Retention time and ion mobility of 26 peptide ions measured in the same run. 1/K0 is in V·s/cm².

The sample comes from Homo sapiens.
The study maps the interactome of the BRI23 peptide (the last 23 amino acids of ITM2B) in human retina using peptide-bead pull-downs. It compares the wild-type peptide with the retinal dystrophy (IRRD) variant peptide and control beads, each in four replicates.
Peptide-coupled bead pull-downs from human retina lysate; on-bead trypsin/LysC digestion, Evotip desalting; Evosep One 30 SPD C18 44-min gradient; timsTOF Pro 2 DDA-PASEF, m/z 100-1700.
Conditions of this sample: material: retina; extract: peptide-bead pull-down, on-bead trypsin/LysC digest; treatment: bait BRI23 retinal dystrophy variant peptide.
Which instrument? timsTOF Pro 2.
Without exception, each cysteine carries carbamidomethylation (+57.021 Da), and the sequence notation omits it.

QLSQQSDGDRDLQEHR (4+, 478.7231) RT 7.7 min; 1/K0 = 0.753
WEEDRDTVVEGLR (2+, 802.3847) RT 21.3 min; 1/K0 = 1.057
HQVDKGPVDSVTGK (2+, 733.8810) RT 8.2 min; 1/K0 = 1.003
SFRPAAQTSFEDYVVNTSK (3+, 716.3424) RT 29.3 min; 1/K0 = 0.910
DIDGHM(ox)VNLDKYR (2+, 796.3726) RT 21.6 min; 1/K0 = 1.074
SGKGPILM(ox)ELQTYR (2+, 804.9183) RT 30.7 min; 1/K0 = 1.050
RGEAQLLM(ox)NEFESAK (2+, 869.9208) RT 32.9 min; 1/K0 = 1.136
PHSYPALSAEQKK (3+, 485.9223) RT 9.4 min; 1/K0 = 0.818
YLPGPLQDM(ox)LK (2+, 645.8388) RT 38.5 min; 1/K0 = 0.952
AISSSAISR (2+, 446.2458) RT 9.5 min; 1/K0 = 0.793
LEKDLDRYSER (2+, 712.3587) RT 10.3 min; 1/K0 = 1.017
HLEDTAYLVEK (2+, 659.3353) RT 17.8 min; 1/K0 = 0.971
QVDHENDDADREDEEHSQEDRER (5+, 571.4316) RT 5.5 min; 1/K0 = 0.816
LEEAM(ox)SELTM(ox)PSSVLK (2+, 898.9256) RT 35.1 min; 1/K0 = 1.120
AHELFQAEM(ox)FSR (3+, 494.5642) RT 28.9 min; 1/K0 = 0.772
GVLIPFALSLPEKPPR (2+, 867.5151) RT 41.3 min; 1/K0 = 1.183
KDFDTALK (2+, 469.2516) RT 11.1 min; 1/K0 = 0.817
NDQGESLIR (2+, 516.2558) RT 12.8 min; 1/K0 = 0.849
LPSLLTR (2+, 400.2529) RT 25.1 min; 1/K0 = 0.768
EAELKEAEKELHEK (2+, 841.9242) RT 14.0 min; 1/K0 = 1.109
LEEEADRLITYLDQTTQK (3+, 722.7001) RT 37.8 min; 1/K0 = 0.956
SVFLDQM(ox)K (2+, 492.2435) RT 23.5 min; 1/K0 = 0.836
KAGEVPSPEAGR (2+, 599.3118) RT 7.8 min; 1/K0 = 0.892
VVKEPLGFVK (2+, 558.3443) RT 20.3 min; 1/K0 = 0.921
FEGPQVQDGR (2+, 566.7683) RT 12.0 min; 1/K0 = 0.858
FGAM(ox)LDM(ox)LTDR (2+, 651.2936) RT 37.6 min; 1/K0 = 0.930